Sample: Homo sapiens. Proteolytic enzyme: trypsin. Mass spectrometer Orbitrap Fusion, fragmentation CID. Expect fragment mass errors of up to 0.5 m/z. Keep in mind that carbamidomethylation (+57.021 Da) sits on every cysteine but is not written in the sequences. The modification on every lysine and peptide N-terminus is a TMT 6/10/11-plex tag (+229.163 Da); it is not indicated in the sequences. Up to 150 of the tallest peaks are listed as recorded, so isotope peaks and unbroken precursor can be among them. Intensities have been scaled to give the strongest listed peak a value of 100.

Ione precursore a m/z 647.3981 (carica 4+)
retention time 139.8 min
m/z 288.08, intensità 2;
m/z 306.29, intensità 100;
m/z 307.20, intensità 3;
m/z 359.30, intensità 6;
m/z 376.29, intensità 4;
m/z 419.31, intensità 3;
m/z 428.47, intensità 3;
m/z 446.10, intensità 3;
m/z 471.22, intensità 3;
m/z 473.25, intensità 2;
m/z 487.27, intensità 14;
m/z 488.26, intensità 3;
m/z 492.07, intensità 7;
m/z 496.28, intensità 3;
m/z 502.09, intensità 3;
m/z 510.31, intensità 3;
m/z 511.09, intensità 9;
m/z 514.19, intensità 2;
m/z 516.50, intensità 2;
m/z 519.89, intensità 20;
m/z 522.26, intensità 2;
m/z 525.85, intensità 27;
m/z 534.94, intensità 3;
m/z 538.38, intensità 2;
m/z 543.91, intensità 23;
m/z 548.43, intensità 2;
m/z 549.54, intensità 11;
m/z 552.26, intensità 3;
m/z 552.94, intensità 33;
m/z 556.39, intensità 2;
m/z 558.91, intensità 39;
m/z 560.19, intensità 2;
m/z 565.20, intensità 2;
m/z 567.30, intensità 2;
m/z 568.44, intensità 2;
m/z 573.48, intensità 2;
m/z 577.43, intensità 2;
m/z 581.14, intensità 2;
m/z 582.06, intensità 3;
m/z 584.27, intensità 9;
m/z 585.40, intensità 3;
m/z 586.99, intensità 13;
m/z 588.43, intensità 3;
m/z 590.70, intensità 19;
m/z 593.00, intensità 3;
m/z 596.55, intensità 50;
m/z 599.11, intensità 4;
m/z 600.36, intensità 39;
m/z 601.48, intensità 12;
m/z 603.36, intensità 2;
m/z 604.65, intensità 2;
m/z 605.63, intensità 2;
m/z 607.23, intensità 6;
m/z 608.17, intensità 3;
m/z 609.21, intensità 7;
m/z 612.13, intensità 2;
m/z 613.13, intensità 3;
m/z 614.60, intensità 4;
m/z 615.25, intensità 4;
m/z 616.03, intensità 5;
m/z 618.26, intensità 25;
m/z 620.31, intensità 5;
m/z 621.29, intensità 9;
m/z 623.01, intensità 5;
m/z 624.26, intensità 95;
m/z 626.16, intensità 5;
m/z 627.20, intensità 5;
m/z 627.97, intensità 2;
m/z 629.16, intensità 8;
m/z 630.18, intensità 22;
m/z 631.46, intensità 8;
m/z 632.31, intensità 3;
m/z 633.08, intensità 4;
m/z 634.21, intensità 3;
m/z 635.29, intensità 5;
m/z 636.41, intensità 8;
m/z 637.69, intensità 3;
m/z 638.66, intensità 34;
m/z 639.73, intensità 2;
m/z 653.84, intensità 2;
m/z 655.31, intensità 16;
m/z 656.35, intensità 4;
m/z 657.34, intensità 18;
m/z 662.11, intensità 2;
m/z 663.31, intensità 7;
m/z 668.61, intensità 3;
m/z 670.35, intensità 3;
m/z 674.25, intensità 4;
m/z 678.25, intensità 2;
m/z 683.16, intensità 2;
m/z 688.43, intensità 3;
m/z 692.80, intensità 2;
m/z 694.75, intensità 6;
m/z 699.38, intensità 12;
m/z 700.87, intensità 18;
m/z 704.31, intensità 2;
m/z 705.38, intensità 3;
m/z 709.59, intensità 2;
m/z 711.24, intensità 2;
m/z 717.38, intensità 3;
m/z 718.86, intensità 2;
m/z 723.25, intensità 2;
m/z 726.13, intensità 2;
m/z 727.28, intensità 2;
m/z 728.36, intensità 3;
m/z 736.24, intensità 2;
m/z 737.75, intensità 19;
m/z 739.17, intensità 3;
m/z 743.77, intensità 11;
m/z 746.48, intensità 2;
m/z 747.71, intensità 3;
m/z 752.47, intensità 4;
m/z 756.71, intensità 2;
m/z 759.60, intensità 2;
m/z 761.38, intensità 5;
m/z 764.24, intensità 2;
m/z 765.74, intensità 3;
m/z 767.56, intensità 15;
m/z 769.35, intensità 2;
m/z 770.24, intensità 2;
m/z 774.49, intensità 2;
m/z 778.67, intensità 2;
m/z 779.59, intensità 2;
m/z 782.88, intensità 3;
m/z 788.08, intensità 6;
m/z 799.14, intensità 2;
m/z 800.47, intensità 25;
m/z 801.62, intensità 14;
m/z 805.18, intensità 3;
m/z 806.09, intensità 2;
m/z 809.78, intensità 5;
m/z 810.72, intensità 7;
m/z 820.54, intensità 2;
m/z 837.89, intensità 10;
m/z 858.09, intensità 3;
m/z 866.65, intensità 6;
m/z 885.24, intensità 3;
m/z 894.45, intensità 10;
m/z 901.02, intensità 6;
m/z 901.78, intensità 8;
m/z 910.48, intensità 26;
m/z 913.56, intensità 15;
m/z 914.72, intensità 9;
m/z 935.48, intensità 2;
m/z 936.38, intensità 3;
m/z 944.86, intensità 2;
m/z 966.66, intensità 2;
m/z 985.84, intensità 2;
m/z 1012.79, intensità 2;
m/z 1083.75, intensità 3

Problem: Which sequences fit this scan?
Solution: {"ALGLAISLDRPHTVLTVIQAIR": "high, 99%"}

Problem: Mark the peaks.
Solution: 359.30 -> y3, 487.27 -> y4, 600.36 -> y5, 699.38 -> y6, 800.47 -> y7, 913.56 -> y8, 910.48 -> y16++, 471.22 -> b3, 584.27 -> b4, 655.31 -> b5, 525.85 -> b13+++, 837.89 -> b14++, 558.91 -> b14+++, 894.45 -> b15++, 596.55 -> b15+++, 630.18 -> b16+++, 488.26 -> y4 13C, 585.40 -> b4 13C, 601.48 -> y5 13C, 656.35 -> b5 13C, 801.62 -> y7 13C, 914.72 -> y8 13C